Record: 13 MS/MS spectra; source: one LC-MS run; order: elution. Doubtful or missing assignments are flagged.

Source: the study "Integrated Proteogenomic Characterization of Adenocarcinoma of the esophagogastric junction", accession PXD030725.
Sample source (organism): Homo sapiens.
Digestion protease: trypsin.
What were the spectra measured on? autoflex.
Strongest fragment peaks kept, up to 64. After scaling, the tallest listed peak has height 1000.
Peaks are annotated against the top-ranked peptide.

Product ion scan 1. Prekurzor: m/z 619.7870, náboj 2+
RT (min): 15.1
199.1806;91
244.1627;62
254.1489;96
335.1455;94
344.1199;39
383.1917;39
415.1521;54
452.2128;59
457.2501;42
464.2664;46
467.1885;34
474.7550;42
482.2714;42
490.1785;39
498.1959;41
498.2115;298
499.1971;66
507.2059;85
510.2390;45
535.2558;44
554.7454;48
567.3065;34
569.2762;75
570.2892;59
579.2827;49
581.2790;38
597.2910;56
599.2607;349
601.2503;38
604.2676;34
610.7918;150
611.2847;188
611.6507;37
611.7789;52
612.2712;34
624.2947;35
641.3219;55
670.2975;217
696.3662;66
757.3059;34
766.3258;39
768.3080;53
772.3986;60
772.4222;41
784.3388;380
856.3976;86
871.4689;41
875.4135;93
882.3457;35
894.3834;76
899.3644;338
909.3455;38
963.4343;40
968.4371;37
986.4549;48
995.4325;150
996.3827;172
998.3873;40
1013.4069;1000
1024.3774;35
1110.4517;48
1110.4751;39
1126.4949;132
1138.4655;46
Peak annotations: 244.16 -> y2; 482.27 -> y4; 597.29 -> y5; 696.37 -> y6; 856.40 -> y7; 254.15 -> b2; 383.19 -> b3; 757.31 -> b6; 894.38 -> b7; 995.43 -> b8; 498.21 -> b8++; 464.27 -> y4-H2O; 579.28 -> y5-H2O; 610.79 -> precursor-H2O++; 611.28 -> precursor-NH3++
Interpretation: [+26.0157]-LNEC[+57.0215]VDHTPK (highly likely)

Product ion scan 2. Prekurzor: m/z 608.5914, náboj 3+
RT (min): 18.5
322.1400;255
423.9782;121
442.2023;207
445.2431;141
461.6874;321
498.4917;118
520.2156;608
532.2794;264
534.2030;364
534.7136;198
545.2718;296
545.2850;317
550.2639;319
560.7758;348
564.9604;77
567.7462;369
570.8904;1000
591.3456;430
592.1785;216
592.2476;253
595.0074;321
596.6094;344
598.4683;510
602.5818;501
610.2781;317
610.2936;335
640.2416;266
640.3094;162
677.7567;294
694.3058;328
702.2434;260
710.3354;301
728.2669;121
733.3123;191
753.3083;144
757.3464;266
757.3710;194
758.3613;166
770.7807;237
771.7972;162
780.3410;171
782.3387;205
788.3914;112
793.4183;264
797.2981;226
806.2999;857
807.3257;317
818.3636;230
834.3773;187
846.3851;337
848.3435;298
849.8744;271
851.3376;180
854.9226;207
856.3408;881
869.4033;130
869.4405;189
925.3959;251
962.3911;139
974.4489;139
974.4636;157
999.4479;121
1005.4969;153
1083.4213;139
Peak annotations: 545.29 -> y5; 757.37 -> y7; 677.76 -> y12++; 770.78 -> y14++; 806.30 -> y15++; 322.14 -> y6-NH3++; 797.30 -> y15-H2O++; 640.31 -> b7-H2O; 602.58 -> precursor-H2O+++
Interpretation: LVAGEMGQNEPDQGGQR + a calcium ion in place of two protons (+37.947 Da) (site open) (less likely)

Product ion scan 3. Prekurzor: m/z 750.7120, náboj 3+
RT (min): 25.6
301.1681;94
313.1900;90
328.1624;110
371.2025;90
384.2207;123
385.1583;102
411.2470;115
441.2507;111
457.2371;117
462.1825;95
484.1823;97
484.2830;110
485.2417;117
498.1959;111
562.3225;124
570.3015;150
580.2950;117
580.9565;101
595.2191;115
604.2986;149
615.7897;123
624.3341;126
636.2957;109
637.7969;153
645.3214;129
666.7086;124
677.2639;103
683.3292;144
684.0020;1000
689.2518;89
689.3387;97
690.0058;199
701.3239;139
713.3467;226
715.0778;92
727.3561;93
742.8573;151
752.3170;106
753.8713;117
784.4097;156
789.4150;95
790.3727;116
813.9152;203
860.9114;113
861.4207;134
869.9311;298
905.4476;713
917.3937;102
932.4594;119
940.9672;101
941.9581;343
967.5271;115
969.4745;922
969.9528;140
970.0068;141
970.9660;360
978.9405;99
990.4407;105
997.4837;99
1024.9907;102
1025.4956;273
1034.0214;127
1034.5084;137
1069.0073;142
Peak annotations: 562.32 -> y4; 727.36 -> y11++; 869.93 -> y14++; 905.45 -> y15++; 940.97 -> y16++; 969.47 -> y17++; 689.34 -> y18+++; 1069.01 -> y19++; 313.19 -> b3; 441.25 -> b5; 860.91 -> y14-H2O++; 861.42 -> y14-NH3++; 932.46 -> y16-NH3++; 1024.99 -> y18-NH3++; 328.16 -> int. AQGA
Interpretation: IAQGAAN[+0.9840]GINFLHENHHIHR (about even); IAQGAANGINFLHEN[+0.9840]HHIHR (less likely); IAQGAANGIN[+0.9840]FLHENHHIHR (less likely)

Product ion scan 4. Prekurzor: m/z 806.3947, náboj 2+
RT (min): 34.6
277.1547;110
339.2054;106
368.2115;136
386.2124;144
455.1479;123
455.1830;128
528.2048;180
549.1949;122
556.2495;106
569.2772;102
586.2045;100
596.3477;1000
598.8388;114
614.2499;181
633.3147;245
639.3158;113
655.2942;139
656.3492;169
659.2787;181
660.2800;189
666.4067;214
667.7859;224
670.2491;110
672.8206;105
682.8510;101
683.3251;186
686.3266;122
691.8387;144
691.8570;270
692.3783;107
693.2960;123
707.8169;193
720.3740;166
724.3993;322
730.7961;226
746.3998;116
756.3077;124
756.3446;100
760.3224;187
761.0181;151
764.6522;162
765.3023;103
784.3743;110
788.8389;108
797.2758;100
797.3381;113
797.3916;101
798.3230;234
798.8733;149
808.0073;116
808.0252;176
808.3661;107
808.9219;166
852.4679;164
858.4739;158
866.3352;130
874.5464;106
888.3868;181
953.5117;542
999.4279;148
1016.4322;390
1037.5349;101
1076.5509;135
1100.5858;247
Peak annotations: 386.21 -> y3; 596.35 -> y5; 724.40 -> y6; 852.47 -> y7; 953.51 -> y8; 1100.59 -> y9; 691.86 -> y12++; 720.37 -> y13++; 455.18 -> b5; 659.28 -> b7; 760.32 -> b8; 888.39 -> b9; 1016.43 -> b10; 691.84 -> b13++; 999.43 -> b10-NH3; 682.85 -> b13-H2O++; 683.33 -> b13-NH3++; 797.39 -> precursor-H2O++
Interpretation: DGGPQGFTQQPLRPN (almost certain)

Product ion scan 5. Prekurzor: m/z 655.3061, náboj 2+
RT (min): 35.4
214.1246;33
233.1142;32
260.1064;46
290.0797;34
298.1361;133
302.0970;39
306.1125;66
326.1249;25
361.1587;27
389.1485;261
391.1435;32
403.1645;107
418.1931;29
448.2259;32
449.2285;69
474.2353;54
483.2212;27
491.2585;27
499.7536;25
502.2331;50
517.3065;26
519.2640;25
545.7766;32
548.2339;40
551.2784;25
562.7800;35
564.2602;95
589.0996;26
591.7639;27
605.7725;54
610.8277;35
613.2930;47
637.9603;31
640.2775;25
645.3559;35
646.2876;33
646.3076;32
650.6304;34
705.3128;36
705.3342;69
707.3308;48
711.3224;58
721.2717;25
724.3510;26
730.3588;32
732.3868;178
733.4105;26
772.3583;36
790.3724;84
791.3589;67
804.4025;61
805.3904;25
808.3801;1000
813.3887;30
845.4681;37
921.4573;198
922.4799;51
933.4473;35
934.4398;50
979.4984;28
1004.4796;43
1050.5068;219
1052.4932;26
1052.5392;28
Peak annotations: 449.23 -> y4; 564.26 -> y5; 711.32 -> y6; 808.38 -> y7; 921.46 -> y8; 1050.51 -> y9; 605.77 -> y10++; 260.11 -> b2; 389.15 -> b3; 502.23 -> b4; 790.37 -> y7-H2O; 791.36 -> y7-NH3; 361.16 -> a3; 474.24 -> a4; 646.31 -> precursor-H2O++; 290.08 -> int. C[+57.0215]E; 403.16 -> int. C[+57.0215]EI; 548.23 -> int. PFN[+0.9840]ST
Interpretation: VC[+57.0215]EIPFN[+0.9840]STNK (highly likely); VC[+57.0215]EIPFNSTN[+0.9840]K (less likely)

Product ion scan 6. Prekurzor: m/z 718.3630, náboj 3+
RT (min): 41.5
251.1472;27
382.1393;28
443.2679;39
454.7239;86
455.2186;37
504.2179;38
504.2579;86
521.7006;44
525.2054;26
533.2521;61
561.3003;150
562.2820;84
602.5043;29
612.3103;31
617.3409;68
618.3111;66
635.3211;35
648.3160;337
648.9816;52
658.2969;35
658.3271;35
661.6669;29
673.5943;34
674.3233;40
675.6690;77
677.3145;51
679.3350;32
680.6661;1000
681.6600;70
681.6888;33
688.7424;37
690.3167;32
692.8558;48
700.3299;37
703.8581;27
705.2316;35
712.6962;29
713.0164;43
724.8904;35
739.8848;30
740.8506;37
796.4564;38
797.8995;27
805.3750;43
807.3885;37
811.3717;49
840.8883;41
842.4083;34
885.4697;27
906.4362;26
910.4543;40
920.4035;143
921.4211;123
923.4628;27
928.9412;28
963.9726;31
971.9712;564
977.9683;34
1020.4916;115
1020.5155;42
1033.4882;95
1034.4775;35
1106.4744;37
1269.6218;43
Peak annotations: 677.31 -> y6; 805.38 -> y7; 920.40 -> y8; 1033.49 -> y9; 1269.62 -> y11; 635.32 -> y11++; 923.46 -> y15++; 971.97 -> y16++; 648.32 -> y16+++; 1020.49 -> y17++; 680.67 -> y17+++; 617.34 -> b10++; 712.70 -> precursor-NH3+++; 658.30 -> int. PPYHY; 674.32 -> int. PYHYI
Interpretation: IPPYHYIHVLDQN[+0.9840]SNVSR (more likely than not); IPPYHYIHVLDQNSN[+0.9840]VSR (less likely)

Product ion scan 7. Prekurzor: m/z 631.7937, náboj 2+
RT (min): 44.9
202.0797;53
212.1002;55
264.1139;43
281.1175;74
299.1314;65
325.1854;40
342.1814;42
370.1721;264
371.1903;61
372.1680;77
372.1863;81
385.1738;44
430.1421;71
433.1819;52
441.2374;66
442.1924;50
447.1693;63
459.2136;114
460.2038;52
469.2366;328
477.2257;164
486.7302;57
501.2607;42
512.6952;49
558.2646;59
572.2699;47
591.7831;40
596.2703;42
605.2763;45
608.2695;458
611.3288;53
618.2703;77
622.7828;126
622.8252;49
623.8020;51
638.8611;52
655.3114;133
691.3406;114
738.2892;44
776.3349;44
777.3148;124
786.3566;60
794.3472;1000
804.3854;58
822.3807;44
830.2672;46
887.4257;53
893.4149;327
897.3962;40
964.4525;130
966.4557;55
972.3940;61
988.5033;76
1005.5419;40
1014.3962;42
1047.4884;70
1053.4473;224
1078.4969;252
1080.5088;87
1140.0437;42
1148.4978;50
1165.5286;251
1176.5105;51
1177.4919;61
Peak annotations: 477.23 -> y4; 608.27 -> y5; 794.35 -> y6; 893.41 -> y7; 964.45 -> y8; 1078.50 -> y9; 1165.53 -> y10; 299.13 -> b3; 370.17 -> b4; 469.24 -> b5; 655.31 -> b6; 786.36 -> b7; 459.21 -> y4-H2O; 460.20 -> y4-NH3; 776.33 -> y6-H2O; 777.31 -> y6-NH3; 1148.50 -> y10-NH3; 897.40 -> b8-H2O; 622.78 -> precursor-H2O++; 202.08 -> int. SN; 372.19 -> int. SNAV; 447.17 -> int. WME
Interpretation: PSNAVWMENSK (almost certain)

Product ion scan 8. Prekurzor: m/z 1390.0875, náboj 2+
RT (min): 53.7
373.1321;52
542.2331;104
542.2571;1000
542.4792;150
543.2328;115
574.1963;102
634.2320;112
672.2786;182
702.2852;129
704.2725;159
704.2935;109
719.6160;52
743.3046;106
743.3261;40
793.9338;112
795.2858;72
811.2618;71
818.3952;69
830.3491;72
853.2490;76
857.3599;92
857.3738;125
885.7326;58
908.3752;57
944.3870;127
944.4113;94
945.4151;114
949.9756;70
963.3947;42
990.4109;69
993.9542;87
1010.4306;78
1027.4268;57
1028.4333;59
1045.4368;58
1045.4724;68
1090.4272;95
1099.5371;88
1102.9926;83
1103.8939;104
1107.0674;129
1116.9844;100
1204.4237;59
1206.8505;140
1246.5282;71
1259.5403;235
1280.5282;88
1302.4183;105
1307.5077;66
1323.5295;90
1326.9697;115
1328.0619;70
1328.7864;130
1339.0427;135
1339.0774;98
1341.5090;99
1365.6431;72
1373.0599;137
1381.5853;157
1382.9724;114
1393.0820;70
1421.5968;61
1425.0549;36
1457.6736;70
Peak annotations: 542.26 -> y6; 702.29 -> y7; 830.35 -> y8; 1090.43 -> y10; 1421.60 -> y13; 373.13 -> b4; 543.23 -> b6; 672.28 -> b7; 743.33 -> b8; 857.36 -> b10; 944.39 -> b11; 1045.44 -> b12; 1204.42 -> y11-NH3; 1027.43 -> b12-H2O; 1028.43 -> b12-H2O 13C
Interpretation: DGAELGEAGGSTPNTVTMEMQC[+57.0215]PPGNAS isolated at M+1 (more likely than not); DGAELGEAGGSTPN[+0.9840]TVTMEMQC[+57.0215]PPGNAS (less likely)

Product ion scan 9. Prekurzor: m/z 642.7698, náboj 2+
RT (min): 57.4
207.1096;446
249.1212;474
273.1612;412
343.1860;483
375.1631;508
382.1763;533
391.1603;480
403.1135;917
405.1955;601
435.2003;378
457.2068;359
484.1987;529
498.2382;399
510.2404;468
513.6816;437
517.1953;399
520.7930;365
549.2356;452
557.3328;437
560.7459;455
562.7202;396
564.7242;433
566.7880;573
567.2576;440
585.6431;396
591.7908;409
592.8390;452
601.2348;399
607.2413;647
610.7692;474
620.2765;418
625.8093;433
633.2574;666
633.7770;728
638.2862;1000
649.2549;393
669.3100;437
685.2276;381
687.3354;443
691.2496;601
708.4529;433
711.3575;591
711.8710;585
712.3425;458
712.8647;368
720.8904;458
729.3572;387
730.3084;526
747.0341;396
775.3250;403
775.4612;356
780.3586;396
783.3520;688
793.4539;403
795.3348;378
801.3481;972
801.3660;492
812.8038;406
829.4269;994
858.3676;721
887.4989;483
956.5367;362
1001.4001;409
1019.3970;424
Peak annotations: 382.18 -> b3; 638.29 -> b5; 801.35 -> b6; 858.37 -> b7; 249.12 -> y2-H2O; 620.28 -> b5-H2O; 207.11 -> a2
Interpretation: AYFQQYGC[+57.0215]TF (almost certain)

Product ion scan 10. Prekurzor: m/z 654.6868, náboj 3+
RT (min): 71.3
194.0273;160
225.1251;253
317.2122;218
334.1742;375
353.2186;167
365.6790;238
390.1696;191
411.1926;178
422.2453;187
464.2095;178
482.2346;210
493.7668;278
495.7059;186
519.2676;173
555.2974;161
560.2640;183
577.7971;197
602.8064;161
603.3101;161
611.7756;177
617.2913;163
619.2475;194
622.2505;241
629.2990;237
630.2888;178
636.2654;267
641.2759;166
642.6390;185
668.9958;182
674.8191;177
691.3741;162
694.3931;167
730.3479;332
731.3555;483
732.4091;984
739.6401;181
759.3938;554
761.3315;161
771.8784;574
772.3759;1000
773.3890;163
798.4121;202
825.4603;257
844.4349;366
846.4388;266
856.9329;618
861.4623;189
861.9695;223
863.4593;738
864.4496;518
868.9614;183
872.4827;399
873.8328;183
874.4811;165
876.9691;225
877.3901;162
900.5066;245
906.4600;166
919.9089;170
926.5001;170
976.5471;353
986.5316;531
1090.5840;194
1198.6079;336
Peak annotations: 732.41 -> y6; 863.46 -> y7; 976.55 -> y8; 1090.58 -> y9; 759.39 -> b6; 872.48 -> b7; 986.53 -> b8; 493.77 -> b8++; 846.44 -> y7-NH3; 225.13 -> b2-NH3; 353.22 -> b3-NH3; 617.29 -> int. PYEIN
Interpretation: LQKPYEINLMEELTLK (highly likely)

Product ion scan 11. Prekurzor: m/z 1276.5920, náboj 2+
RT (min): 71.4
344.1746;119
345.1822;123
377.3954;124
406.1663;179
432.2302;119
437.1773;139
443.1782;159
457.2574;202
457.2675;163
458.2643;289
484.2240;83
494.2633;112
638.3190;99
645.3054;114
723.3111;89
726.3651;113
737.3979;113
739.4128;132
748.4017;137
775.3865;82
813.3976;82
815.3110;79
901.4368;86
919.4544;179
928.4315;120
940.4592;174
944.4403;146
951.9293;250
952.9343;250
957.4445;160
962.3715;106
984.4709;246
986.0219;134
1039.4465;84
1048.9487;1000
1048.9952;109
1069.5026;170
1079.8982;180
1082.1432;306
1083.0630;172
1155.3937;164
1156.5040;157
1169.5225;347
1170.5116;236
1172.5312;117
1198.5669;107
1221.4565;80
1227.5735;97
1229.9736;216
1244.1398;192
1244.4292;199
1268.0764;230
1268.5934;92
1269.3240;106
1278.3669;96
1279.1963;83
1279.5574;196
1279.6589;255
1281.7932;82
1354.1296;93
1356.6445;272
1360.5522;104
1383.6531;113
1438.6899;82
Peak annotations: 638.32 -> y5; 957.44 -> y8; 1169.52 -> y10; 457.27 -> b4; 726.37 -> b7; 813.40 -> b8; 928.43 -> b9; 1383.65 -> b13; 1039.45 -> y19-H2O++; 1268.08 -> precursor-NH3++
Interpretation: TLEIPGN[+0.9840]SDPNMIPDGDFNSYVR (more likely than not)

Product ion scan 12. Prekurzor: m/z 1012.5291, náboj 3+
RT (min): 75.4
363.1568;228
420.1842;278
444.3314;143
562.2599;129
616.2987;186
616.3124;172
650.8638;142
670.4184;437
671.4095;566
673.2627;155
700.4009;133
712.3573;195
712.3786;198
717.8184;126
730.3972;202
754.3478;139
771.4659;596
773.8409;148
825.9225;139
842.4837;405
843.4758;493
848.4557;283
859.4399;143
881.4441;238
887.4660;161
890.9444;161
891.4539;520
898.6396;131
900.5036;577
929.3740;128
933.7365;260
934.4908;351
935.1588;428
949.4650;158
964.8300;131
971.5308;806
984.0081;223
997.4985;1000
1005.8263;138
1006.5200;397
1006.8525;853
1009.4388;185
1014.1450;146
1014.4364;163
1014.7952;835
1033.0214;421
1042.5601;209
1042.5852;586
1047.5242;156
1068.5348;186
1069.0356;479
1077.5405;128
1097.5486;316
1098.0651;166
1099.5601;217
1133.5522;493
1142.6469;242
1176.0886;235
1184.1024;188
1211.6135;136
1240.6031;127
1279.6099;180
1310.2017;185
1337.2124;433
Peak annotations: 771.47 -> y7; 900.50 -> y8; 971.53 -> y9; 1042.59 -> y10; 1069.04 -> y21++; 1097.55 -> y22++; 1337.21 -> y27++; 934.49 -> y28+++; 420.18 -> b4; 616.31 -> b6; 842.48 -> b8; 712.38 -> b15++; 825.92 -> b17++; 997.50 -> b20++; 1033.02 -> b21++; 1068.53 -> b22++; 712.36 -> b7-NH3; 881.44 -> b18-H2O++; 1006.52 -> precursor-H2O+++; 1006.85 -> precursor-NH3+++
Interpretation: SFQGPVLIGSSHGGVNIEDVAAESPE[+14.0157]AIIK (less likely); SFQGPVLIGSSHGGVNIEDVAAE[+14.0157]SPEAIIK (less likely)

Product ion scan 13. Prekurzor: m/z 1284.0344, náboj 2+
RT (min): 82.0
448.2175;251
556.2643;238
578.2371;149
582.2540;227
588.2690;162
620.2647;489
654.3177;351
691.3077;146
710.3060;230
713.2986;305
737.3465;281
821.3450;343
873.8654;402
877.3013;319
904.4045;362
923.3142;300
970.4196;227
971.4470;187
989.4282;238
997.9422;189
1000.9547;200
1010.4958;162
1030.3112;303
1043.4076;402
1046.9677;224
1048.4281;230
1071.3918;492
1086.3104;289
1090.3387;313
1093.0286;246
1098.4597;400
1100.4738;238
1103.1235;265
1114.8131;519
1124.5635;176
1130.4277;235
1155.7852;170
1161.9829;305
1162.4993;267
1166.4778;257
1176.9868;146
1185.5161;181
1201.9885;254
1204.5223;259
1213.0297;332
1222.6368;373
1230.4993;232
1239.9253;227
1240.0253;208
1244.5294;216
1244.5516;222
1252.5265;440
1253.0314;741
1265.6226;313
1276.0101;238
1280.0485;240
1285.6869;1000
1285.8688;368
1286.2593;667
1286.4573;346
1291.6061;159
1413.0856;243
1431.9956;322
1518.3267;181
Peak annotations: 904.40 -> y7; 1161.98 -> y20++; 578.24 -> b5; 691.31 -> b6; 1098.46 -> b9; 1185.52 -> b10
Interpretation: M[+15.9949]PFGELMFESSSSC[+57.0215]GWVHGVC[+57.0215]F (less likely); MP[+15.9949]FGELMFESSSSC[+57.0215]GWVHGVC[+57.0215]F (less likely)